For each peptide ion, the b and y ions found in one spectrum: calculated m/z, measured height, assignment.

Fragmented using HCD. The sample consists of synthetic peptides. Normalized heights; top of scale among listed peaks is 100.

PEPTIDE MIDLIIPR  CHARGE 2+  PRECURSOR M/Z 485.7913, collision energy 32
175.1190;7 [y1]
245.1318;13 [b2]
272.1717;14 [y2]
360.1588;22 [b3]
385.2558;17 [y3]
473.2428;4 [b4]
498.3398;28 [y4]
611.4239;29 [y5]
726.4509;100 [y6]
839.5349;12 [y7]

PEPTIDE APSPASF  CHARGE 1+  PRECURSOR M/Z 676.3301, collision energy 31
169.0972;58 [b2]
253.1183;31 [y2]
256.1292;58 [b3]
353.1819;12 [b4]
421.2082;100 [y4]
424.2191;16 [b5]
508.2402;23 [y5]
605.2930;19 [y6]

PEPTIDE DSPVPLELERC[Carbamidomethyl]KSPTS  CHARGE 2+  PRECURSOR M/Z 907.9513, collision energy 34
106.0499;2 [y1]
203.0663;6 [b2]
207.0975;15 [y2]
300.1190;38 [b3]
304.1503;54 [y3]
391.1823;15 [y4]
399.1874;15 [b4]
539.2715;12 [y9++]
708.8612;94 [y12++]
756.3798;9 [b13++]
806.9218;9 [y14++]
835.4091;16 [y7]
850.4378;7 [y15++]
964.4517;15 [y8]
1077.5358;28 [y9]
1206.5784;19 [y10]
1319.6624;9 [y11]
1416.7151;100 [y12]
1424.7202;7 [b12]
1511.7522;6 [b13]

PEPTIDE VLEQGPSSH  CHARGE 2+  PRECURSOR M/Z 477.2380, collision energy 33
156.0768;54 [y1]
213.1598;65 [b2]
243.1088;28 [y2]
330.1408;9 [y3]
342.2024;7 [b3]
427.1936;35 [y4]
484.2150;100 [y5]
612.2736;13 [y6]
741.3162;59 [y7]
854.4003;21 [y8]

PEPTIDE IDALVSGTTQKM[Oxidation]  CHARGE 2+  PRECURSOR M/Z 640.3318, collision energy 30
166.0532;8 [y1]
229.1183;39 [b2]
294.1482;22 [y2]
300.1554;100 [b3]
413.2395;25 [b4]
422.2068;5 [y3]
512.3079;5 [b5]
523.2545;6 [y4]
681.3236;27 [y6]
768.3557;87 [y7]
867.4241;49 [y8]
980.5081;12 [y9]
1051.5452;9 [y10]
1166.5721;9 [y11]

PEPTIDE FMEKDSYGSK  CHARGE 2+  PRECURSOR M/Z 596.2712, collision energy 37
147.1128;81 [y1]
234.1448;27 [y2]
279.1162;31 [b2]
291.1663;37 [y3]
392.6954;7 [y7++]
408.1588;3 [b3]
454.2296;32 [y4]
522.7369;30 [y9++]
541.2617;54 [y5]
656.2886;82 [y6]
784.3835;77 [y7]
913.4261;100 [y8]
1044.4667;23 [y9]